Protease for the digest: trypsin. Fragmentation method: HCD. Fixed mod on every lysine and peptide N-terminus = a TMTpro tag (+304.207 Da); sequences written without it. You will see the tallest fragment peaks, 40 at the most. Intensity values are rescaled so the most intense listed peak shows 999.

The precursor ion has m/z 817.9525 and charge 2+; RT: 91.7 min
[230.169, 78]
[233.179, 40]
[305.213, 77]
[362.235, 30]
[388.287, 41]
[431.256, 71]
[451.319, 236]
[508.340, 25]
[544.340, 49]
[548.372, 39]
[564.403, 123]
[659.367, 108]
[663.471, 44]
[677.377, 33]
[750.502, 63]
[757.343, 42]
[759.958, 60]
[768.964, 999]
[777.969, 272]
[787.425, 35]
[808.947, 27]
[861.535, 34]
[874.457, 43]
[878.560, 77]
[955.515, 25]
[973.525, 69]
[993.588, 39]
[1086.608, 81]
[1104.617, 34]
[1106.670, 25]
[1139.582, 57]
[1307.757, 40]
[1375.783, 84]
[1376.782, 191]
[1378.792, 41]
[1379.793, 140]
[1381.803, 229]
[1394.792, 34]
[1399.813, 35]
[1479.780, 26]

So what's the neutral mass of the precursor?
1633.890 Da, which is the difference m/z − 1.00728 multiplied by 2.

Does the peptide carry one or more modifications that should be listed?
Yes. What should be reported: phosphorylation on S2.

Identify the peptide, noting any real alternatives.
GS[+79.9663]IDQSVLK - very high, 99%

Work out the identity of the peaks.
parent-H3PO4++: 768.964
y1: 451.319
y2: 564.403
b4-H3PO4: 659.367
b8-H3PO4: 1086.608
y5: 878.560
tag ion: 305.213
b2-H3PO4: 431.256
b7-H3PO4: 973.525
y4: 750.502
b3-H3PO4: 544.340
y3: 663.471
b6-H3PO4: 874.457
b4: 757.343
y6: 993.588
b5-H3PO4: 787.425
y5-NH3: 861.535
b1: 362.235
parent-H2O++: 808.947
y7: 1106.670